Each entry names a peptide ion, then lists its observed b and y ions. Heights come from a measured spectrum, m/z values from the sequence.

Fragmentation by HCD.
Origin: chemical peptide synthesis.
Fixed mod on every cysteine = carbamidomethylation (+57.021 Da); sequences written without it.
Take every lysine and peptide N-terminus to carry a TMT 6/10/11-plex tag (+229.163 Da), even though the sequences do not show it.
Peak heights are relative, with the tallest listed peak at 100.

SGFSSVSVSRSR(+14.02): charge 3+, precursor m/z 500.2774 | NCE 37
189.135	56 y_1
216.638	3 y_3^2
260.154	7 y_4^2
276.167	20 y_2
309.688	13 y_5^2
317.202	11 b_1
353.204	19 y_6^2
374.224	27 b_2
402.738	11 y_7^2
446.254	12 y_8^2
489.770	14 y_9^2
519.300	18 y_4
521.292	44 b_3
563.304	7 y_10^2
591.815	29 y_11^2
608.324	47 b_4
612.333	15 b_10^2
618.368	9 y_5
655.849	14 b_11^2
695.356	100 b_5
705.400	25 y_6
794.425	17 b_6
804.469	3 y_7
881.457	13 b_7
891.501	4 y_8
978.533	4 y_9

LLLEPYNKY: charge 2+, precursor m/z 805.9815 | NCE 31
343.254	29 b_1
456.338	34 b_2
457.253	1 y_5^2
539.339	7 y_2
569.422	26 b_3
653.382	9 y_3
698.465	66 b_4
715.445	15 b_8^2
795.518	2 b_5
816.445	4 y_4
913.498	100 y_5
958.581	4 b_6
1042.541	29 y_6
1072.624	4 b_7
1155.625	25 y_7
1268.709	30 y_8

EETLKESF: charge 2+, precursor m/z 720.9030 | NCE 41
166.086	3 y_1
359.213	55 b_1
488.255	75 b_2
530.326	14 b_5^2
589.303	100 b_3
594.847	14 b_6^2
638.363	6 b_7^2
702.387	50 b_4
739.419	32 y_4
852.503	15 y_5
953.551	11 y_6
1082.593	12 y_7

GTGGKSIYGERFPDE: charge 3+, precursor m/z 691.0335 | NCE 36
148.060	16 y_1
263.087	17 y_2
287.192	17 b_1
360.140	100 y_3
388.239	12 b_2
430.274	23 b_5^2
445.261	9 b_3
473.790	41 b_6^2
502.282	7 b_4
507.209	22 y_4
530.332	68 b_7^2
611.863	52 b_8^2
640.374	29 b_9^2
663.310	23 y_5
704.895	76 b_10^2
842.431	6 y_13^2
849.374	13 y_7
892.954	24 y_14^2
1012.437	17 y_8
1125.521	5 y_9
1212.553	7 y_10

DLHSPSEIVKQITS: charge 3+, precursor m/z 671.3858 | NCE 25
207.098	9 y_2
298.174	5 b_3^2
341.690	18 b_4^2
345.197	5 b_1
390.216	5 b_5^2
433.732	14 b_6^2
448.240	14 y_4
458.281	5 b_2
498.253	82 b_7^2
554.795	100 b_8^2
595.340	32 b_3
604.330	64 b_9^2
665.893	32 y_10^2
682.372	55 b_4
709.409	9 y_11^2
782.959	64 b_10^2
805.498	41 y_5
846.988	23 b_11^2
903.530	9 b_12^2
904.567	32 y_6
1017.651	9 y_7

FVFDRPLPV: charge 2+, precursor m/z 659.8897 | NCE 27
215.139	94 y_2
377.239	48 b_1
425.276	11 y_4
447.755	84 b_5^2
476.307	39 b_2
552.824	61 b_7^2
581.377	100 y_5
601.350	23 b_8^2
623.375	12 b_3
738.402	89 b_4
843.472	25 y_7
894.503	12 b_5
942.541	39 y_8
1104.640	14 b_7

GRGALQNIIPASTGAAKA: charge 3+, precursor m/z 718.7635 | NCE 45
222.150	2 b_2^2
250.661	1 b_3^2
286.179	2 b_4^2
287.192	1 b_1
342.721	4 b_5^2
406.751	46 b_6^2
443.293	4 b_2
447.313	19 y_2
463.772	100 b_7^2
518.350	17 y_3
520.314	10 b_8^2
571.351	3 b_4
576.856	2 b_9^2
589.387	7 y_4
646.409	14 y_5
684.435	6 b_5
747.456	5 y_6
812.494	10 b_6
834.488	7 y_7
854.489	2 b_16^2
856.499	1 y_16^2
905.525	4 y_8
926.537	30 b_7
1002.578	7 y_9
1039.621	4 b_8

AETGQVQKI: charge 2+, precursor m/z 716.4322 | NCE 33
301.207	37 b_1
430.250	41 b_2
489.360	28 y_2
531.298	27 b_3
588.319	6 b_4
617.418	36 y_3
650.885	100 b_8^2
815.446	33 b_6
901.567	22 y_6
943.505	23 b_7
1002.615	40 y_7
1131.657	26 y_8

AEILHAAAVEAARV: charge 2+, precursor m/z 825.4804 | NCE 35
274.187	6 y_2
301.207	32 b_1
416.262	39 y_4
430.250	100 b_2
468.279	41 b_7^2
497.775	8 y_10^2
503.798	55 b_8^2
543.334	74 b_3
545.304	9 y_5
553.332	19 b_9^2
617.853	27 b_10^2
644.373	8 y_6
653.372	19 b_11^2
656.418	85 b_4
688.890	6 b_12^2
715.410	16 y_7
766.941	24 b_13^2
786.447	27 y_8
793.477	40 b_5
857.484	52 y_9
864.514	18 b_6
935.551	16 b_7
994.543	75 y_10
1006.588	13 b_8
1105.657	6 b_9
1107.627	40 y_11
1220.711	20 y_12
1234.699	6 b_10
1349.754	22 y_13

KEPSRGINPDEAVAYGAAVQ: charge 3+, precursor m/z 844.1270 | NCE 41
147.076	5 y_1
246.145	3 y_2
294.218	1 b_1^2
358.739	5 b_2^2
528.832	5 b_5^2
557.343	2 b_6^2
587.428	10 b_1
613.885	4 b_7^2
670.906	23 b_8^2
716.471	11 b_2
719.433	3 b_9^2
776.946	83 b_10^2
841.467	88 b_11^2
876.986	100 b_12^2
900.555	1 b_4
926.520	41 b_13^2
962.039	29 b_14^2
1043.570	4 b_15^2
1072.081	10 b_16^2
1107.600	2 b_17^2
1340.805	2 b_8
1552.885	1 b_10

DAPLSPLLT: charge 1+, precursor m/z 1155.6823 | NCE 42
233.150	2 y_2
345.197	100 b_1
416.234	62 b_2
513.287	38 b_3
626.371	19 b_4
713.403	11 b_5
810.456	1 b_6

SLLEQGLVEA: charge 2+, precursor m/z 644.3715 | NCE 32
219.098	11 y_2
317.202	2 b_1
318.166	9 y_3
430.286	7 b_2
543.370	23 b_3
672.413	23 b_4
800.472	14 b_5
857.493	100 b_6
970.577	57 b_7
1069.646	15 b_8

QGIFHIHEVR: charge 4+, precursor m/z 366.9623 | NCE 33
120.081	31 immonium F
175.119	16 y_1
264.149	3 y_6^3
270.648	9 y_4^2
274.187	35 y_2
313.172	3 y_7^3
327.190	7 y_5^2
358.229	37 b_1
395.720	33 y_6^2
403.230	16 y_3
406.734	2 b_5^2
415.250	100 b_2
469.254	16 y_7^2
528.334	12 b_3
540.289	55 y_4
653.373	44 y_5
675.403	4 b_4
790.432	3 y_6